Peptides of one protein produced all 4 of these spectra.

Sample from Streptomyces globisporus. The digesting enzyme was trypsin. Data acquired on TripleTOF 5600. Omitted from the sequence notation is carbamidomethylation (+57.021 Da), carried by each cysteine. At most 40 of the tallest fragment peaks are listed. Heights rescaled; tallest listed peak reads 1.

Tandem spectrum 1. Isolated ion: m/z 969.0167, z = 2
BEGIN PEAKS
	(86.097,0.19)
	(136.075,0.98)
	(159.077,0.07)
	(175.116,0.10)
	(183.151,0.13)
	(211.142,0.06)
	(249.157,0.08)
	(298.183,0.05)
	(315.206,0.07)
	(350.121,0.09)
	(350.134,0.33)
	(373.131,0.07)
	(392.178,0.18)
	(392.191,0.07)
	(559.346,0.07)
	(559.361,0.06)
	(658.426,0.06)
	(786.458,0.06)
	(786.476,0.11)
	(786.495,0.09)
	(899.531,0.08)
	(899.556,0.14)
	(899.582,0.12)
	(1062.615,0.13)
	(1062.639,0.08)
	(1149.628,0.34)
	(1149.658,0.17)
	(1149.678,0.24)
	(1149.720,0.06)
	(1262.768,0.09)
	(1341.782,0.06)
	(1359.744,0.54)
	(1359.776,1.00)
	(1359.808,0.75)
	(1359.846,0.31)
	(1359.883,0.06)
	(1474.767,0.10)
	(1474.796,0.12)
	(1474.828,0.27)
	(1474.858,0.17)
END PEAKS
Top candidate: DAYLDPISYLQVSLLAR, high, 99%
Annotation:
86.10  imm L/I
136.08  imm Y
159.08  a2
175.12  y1
350.13  b3
559.36  y5
658.43  y6
786.48  y7
899.56  y8
1062.64  y9
1149.66  y10
1262.77  y11
1341.78  y12-H2O
1359.81  y12
1474.83  y13

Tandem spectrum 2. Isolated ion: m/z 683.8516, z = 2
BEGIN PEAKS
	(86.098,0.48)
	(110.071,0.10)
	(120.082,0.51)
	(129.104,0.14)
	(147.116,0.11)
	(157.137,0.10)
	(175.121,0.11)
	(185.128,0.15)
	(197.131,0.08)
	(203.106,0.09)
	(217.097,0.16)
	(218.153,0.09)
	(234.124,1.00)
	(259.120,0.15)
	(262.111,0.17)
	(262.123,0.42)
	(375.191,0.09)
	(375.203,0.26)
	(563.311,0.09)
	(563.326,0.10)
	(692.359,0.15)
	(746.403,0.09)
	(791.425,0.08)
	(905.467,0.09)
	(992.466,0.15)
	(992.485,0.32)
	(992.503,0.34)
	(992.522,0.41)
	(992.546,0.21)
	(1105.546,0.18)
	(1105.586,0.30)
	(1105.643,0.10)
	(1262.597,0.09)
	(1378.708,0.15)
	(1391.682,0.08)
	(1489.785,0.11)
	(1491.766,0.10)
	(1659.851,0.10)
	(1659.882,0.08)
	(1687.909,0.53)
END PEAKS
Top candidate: NFISNVEMTLAK, high, 99%
Annotation:
86.10  imm L/I
120.08  imm F
185.13  int LA
218.15  y2
234.12  a2
262.12  b2
375.20  b3
563.33  y5
692.36  y6
791.43  y7
905.47  y8
992.50  y9
1105.59  y10

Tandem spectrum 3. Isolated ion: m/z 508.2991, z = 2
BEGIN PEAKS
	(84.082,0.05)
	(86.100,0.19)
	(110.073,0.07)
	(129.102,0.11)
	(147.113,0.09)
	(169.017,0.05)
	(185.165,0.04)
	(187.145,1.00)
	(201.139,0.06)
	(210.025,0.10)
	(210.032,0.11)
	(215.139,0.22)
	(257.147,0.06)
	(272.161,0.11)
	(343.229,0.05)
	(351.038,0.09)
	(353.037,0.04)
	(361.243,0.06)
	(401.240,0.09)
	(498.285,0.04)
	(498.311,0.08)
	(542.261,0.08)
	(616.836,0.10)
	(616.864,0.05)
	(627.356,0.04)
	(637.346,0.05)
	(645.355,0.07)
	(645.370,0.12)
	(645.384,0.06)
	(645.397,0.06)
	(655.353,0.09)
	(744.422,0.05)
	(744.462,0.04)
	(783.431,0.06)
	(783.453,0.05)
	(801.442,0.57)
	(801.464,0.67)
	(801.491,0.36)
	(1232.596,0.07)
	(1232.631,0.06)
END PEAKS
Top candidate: TLGVFHTIK, high, 99%
Annotation:
84.08  imm K-NH3
110.07  imm H
129.10  y1-H2O
147.11  y1
187.15  a2
215.14  b2
272.16  b3
343.23  y3-H2O
361.24  y3
401.24  y7^2+
498.31  y4
627.36  y5-H2O
637.35  b6-H2O
645.37  y5
655.35  b6
783.45  y7-H2O
801.46  y7

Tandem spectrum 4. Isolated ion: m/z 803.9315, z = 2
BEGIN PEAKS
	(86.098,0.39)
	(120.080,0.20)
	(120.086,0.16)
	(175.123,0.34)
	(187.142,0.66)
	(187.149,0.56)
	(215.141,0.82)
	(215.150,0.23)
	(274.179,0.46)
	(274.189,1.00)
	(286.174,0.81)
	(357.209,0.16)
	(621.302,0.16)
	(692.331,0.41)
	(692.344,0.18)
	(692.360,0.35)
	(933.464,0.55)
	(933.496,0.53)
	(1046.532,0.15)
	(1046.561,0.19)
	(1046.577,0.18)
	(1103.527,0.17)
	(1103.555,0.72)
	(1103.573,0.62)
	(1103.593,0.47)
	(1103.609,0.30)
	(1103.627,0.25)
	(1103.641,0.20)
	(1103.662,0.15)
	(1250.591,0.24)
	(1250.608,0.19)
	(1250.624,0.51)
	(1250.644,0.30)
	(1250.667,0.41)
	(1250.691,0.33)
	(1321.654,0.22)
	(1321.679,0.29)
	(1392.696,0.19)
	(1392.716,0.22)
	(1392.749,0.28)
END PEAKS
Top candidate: TLAAFGLQLATMDVR, high, 99%
Annotation:
86.10  imm L/I
120.08  imm F
187.14  a2
215.14  b2
274.19  y2
286.17  b3
357.21  b4
621.30  y5
692.34  y6
933.50  y8
1046.56  y9
1103.59  y10
1250.67  y11
1321.68  y12
1392.72  y13

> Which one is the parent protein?
Phosphoenolpyruvate carboxylase (ppc, A0A927BHP2).

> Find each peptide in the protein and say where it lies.
TLAAFGLQLATMDVR (388-402), TLGVFHTIK (462-470), NFISNVEMTLAK (788-799), DAYLDPISYLQVSLLAR (859-875).

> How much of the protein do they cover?
53 of its 909 residues (6%).